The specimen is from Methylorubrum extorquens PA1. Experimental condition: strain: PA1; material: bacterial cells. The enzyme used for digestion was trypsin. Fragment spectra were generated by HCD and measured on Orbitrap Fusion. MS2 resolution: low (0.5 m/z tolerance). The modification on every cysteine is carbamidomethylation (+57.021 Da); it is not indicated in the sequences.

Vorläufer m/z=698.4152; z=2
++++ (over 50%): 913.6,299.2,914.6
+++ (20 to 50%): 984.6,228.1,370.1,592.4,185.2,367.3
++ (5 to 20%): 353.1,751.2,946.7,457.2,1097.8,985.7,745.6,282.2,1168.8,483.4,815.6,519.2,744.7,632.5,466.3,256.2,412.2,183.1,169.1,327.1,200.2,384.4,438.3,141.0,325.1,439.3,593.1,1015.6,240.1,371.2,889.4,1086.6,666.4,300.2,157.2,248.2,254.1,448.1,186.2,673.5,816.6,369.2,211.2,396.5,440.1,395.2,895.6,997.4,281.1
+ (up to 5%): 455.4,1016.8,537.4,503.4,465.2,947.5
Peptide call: LNALAPAILAAETK
Confidence in the match: secure
Close rivals: none
PTMs: none | Theoretical neutral mass: 1394.8133 Da | Precursor mass error: +1.8 ppm | Intensity explained: 54% | Backbone bonds with an ion: 8 of 13 | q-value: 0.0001 | Protein: dTDP-4-dehydrorhamnose reductase (rfbD, A0AAX3WPJ2) | Residues: 77-90
Ion assignments: a2 = 200.2; b2-NH3 = 211.2; b2 = 228.1; y2 = 248.2; b3-H2O = 281.1; b3-NH3 = 282.2; b3 = 299.2; a4 = 384.4; b4-NH3 = 395.2; b4 = 412.2; a5 = 455.4; b5-NH3 = 466.3; b5 = 483.4; y5 = 519.2; y6 = 632.5; y7 = 745.6; y9-H2O = 895.6; y9 = 913.6; y9 M+1 = 914.6; y10 = 984.6; y10 M+1 = 985.7; y11 = 1097.8; y12 = 1168.8